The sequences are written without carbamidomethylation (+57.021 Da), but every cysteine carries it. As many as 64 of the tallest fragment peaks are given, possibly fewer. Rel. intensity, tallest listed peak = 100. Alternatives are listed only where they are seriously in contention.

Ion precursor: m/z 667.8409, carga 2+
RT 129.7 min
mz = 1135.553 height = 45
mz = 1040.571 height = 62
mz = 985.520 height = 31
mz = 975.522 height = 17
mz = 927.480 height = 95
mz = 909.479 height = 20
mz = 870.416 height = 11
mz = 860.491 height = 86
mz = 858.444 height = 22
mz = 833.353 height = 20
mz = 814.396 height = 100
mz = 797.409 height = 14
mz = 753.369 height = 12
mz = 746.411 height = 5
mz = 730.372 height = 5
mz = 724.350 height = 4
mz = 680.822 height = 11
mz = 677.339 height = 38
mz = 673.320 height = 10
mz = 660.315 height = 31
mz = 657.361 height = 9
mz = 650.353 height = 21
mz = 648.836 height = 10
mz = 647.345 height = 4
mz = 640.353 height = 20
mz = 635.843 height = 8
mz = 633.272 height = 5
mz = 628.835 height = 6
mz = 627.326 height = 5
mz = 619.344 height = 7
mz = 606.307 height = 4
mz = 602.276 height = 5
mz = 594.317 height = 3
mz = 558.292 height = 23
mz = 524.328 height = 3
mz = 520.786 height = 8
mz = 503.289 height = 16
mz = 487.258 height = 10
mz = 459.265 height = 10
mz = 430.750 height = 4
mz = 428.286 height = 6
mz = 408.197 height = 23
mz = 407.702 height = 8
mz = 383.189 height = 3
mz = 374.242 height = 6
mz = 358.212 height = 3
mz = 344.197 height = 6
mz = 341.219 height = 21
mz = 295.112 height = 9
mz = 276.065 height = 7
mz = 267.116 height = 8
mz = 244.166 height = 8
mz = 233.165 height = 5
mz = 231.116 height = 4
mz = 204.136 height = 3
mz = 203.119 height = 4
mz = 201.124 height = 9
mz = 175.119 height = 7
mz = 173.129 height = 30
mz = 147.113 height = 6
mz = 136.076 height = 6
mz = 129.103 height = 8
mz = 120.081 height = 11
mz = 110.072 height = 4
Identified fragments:
y1 175.119
y4 459.265
y5 677.339
y6 814.396
y6^2 407.702
y7 927.480
y8 1040.571
y8^2 520.786
y9^2 594.317
b2 295.112
b3 408.197
y5-NH3 660.315
b2-CH4SO 231.116
b3-CH4SO 344.197
a2 267.116
precursor-CH4SO^2 635.843
internal-FLL 374.242
immonium H 110.072
immonium F 120.081
Ranking:
1. M[+15.9949]FLLHW[+31.9898]GNLR [90%]
PTMs: oxidation on M1 and dioxidation on W6; Precursor mass error: +5.3 ppm; Explained intensity: 43%; Bond coverage: 7 of 9; Residues the ladder does not order: G7-L9

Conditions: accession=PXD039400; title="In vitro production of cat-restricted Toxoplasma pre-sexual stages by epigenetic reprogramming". Species in the dataset: Homo sapiens and Toxoplasma gondii RH. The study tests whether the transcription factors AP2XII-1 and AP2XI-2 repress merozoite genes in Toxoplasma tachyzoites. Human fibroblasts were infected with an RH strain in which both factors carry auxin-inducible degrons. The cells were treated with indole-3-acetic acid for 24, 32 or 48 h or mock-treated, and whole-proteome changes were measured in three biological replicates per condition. Experimental condition: strain: RH AP2XII-1 mAID / AP2XI-2 mAID; material: infected human foreskin fibroblast cells; genotype: AP2XII-1 and AP2XI-2 conditional double knockdown (auxin-inducible degron); treatment: indole-3-acetic acid (AP2 depletion); time: 48 h; medium: DMEM with 10% fetal bovine serum. The protein sample was treated with trypsin for digestion. Spectra were acquired on Q Exactive HF.